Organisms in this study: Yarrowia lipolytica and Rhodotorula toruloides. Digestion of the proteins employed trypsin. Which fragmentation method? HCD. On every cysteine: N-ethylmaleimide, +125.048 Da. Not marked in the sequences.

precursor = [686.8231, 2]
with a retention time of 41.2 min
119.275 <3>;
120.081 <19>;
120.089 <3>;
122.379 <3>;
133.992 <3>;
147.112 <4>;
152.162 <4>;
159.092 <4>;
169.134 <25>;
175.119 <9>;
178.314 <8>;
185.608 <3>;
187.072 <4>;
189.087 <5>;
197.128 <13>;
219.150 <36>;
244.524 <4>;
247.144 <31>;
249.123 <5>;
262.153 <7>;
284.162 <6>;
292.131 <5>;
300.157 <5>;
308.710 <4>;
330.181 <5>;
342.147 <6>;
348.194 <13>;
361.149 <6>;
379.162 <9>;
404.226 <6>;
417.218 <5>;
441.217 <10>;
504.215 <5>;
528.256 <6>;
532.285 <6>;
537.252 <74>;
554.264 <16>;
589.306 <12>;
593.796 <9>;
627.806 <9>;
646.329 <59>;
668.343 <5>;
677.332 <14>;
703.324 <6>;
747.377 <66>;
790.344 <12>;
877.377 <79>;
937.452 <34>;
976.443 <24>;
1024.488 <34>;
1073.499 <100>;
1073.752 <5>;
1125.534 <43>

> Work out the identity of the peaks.
147.11 y1 | 504.22 y3 | 790.34 y6 | 877.38 y7 | 976.44 y8 | 1073.50 y9 | 537.25 y9++ | 593.80 y10++ | 187.07 b2 | 300.16 b3 | 284.16 internal PVS

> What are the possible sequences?
1) ADIPVSSAQCEK (confidence 99%)

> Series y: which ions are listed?
y1, y3, y6, y7, y8, y9 and y10.

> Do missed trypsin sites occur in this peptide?
None present.

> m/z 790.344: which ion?
The signal at m/z 790.344 corresponds to y6, namely the last 6 residues (SAQCEK), charge 1+.

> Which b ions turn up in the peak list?
b2 and b3.